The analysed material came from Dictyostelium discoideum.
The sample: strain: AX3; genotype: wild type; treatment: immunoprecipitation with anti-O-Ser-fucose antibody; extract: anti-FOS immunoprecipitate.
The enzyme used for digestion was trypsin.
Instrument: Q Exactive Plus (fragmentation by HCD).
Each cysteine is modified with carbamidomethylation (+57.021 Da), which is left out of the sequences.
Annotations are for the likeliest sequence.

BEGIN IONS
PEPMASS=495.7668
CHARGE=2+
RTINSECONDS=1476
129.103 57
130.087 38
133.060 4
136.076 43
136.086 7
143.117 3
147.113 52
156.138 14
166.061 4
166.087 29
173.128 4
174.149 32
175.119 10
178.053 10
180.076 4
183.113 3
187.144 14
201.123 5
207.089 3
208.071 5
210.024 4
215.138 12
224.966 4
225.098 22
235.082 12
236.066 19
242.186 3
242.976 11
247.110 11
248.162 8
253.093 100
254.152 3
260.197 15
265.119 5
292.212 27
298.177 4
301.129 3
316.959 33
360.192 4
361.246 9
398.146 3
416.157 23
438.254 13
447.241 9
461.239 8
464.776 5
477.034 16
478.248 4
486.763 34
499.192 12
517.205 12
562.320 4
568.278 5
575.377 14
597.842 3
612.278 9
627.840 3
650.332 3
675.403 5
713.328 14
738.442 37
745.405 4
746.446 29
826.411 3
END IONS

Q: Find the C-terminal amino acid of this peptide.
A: Residue: lysine (K).

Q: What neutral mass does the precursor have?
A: 989.519 Da, i.e. (m/z − 1.00728) × 2.

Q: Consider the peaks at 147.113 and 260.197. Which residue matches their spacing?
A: Between the peaks lies a gap of 113.084, matching leucine or isoleucine (L/I), for which the residue mass is 113.084.

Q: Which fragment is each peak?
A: 129.103 = y1-H2O, 130.087 = y1-NH3, 136.076 = immonium Y, 147.113 = y1, 187.144 = internal TI-CO, 215.138 = internal TI, 225.098 = a2, 235.082 = b2-H2O, 242.186 = y2-H2O, 247.110 = internal YT-H2O, 253.093 = b2, 260.197 = y2, 265.119 = internal YT, 301.129 = internal HY, 361.246 = y3, 398.146 = b3-H2O, 416.157 = b3, 438.254 = y7 2+, 486.763 = prec-H2O 2+, 499.192 = b4-H2O, 517.205 = b4, 575.377 = y5, 612.278 = b5-H2O, 713.328 = b6-H2O, 738.442 = y6, 826.411 = b7-H2O

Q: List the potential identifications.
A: DHYTITLK
Confidence: 99%

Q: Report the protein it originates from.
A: Uncharacterized protein (DDB_G0267804, Q55G58), residues 371 to 378.

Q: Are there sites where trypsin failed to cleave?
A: Zero.

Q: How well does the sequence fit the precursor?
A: The m/z should be 495.7664 in theory, so the error is +0.9 ppm.

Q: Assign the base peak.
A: m/z 253.093 = b2; the first 2 residues (DH), charge 1+.